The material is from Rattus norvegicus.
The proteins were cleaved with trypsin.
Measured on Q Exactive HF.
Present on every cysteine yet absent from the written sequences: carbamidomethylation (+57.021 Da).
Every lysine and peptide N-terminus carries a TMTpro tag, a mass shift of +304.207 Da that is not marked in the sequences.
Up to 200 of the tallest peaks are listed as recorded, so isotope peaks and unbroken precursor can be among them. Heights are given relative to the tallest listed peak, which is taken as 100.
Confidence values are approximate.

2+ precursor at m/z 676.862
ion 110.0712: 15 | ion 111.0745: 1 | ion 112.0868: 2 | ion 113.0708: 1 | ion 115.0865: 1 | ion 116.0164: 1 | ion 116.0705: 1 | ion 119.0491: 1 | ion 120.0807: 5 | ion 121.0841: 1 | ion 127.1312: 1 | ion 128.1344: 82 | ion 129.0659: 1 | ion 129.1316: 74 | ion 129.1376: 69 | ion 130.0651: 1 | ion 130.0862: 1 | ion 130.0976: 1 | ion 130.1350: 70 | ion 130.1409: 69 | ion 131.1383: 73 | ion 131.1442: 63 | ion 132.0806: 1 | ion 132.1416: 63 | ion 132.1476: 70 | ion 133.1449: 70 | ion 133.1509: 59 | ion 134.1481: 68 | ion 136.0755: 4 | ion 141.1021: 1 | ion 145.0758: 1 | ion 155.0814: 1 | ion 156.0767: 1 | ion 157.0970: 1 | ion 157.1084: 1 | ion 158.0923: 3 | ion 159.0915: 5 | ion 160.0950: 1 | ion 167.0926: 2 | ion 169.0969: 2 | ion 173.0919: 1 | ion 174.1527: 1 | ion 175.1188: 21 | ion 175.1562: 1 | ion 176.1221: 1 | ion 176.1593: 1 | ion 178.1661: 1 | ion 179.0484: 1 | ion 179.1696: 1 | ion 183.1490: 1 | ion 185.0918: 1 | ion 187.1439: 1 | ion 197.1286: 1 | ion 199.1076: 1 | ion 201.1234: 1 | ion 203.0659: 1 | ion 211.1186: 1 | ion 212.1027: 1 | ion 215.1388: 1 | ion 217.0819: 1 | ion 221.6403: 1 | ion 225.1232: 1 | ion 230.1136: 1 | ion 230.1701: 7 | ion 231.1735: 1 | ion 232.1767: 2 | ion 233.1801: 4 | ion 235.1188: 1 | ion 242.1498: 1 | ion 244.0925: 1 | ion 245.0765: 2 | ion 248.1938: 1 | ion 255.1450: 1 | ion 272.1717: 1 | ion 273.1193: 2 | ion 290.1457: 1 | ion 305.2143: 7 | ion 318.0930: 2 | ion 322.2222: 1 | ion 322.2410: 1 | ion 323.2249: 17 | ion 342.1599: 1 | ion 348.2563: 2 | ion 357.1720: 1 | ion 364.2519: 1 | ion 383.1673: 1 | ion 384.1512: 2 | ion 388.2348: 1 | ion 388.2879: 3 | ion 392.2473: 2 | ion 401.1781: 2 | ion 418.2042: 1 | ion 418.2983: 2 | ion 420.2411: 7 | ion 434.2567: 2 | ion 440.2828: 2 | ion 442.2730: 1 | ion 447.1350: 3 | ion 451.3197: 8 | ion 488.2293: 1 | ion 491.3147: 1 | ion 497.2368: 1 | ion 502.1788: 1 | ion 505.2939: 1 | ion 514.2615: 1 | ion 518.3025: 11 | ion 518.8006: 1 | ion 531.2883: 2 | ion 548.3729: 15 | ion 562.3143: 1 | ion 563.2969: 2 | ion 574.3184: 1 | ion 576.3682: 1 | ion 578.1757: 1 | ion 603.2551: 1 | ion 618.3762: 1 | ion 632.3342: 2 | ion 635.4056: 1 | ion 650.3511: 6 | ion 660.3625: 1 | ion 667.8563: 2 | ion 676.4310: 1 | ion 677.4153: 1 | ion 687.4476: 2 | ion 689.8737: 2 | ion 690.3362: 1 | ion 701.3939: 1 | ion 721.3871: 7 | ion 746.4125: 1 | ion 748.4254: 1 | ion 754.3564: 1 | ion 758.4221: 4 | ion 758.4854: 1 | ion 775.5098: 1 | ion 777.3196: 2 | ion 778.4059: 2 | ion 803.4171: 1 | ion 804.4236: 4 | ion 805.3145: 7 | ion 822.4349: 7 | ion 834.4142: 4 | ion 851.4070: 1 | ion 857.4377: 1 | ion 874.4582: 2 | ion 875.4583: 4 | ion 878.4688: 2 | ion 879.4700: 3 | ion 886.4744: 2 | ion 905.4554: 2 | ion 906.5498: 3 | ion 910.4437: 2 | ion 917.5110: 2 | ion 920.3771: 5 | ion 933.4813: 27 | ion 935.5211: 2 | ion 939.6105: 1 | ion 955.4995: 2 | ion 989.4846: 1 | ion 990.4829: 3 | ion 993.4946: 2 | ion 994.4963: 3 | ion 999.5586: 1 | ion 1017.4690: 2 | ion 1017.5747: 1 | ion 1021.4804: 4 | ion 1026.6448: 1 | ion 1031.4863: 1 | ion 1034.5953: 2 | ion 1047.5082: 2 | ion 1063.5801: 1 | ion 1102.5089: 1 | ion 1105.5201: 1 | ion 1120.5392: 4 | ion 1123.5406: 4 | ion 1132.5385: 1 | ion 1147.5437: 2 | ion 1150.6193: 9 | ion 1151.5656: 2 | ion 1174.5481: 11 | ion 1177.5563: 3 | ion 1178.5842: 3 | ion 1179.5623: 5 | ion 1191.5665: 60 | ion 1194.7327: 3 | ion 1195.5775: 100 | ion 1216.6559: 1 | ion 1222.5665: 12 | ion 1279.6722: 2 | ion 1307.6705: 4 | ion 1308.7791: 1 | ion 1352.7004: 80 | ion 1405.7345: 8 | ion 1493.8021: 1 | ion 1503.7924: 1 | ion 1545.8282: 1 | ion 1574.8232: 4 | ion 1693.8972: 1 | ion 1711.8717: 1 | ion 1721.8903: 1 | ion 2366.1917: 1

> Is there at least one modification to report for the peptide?
Negative.

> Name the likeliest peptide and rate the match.
DVMATLQDR, probability 0.99

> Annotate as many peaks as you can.
112.0868,R-NH3 immonium
127.1312,reporter
128.1344,reporter
129.1316,reporter
129.1376,reporter
130.1350,reporter
130.1409,reporter
131.1383,reporter
131.1442,reporter
132.1416,reporter
132.1476,reporter
133.1449,reporter
133.1509,reporter
134.1481,reporter
157.1084,y1-H2O
158.0923,y1-NH3
175.1188,y1
176.1221,y1 M+1
273.1193,y2-NH3
290.1457,y2
305.2143,tag ion
392.2473,a1
401.1781,y3-NH3
418.2042,y3
420.2411,b1
491.3147,a2
514.2615,y4-NH3
531.2883,y4
632.3342,y5
650.3511,b3
667.8563,precursor-H2O++
721.3871,b4
804.4236,b5-H2O
822.4349,b5
834.4142,y7
917.5110,b6-H2O
933.4813,y8
935.5211,b6
1063.5801,b7

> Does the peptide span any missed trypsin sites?
None.

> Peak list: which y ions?
y1, y2, y3, y4, y5, y7 and y8.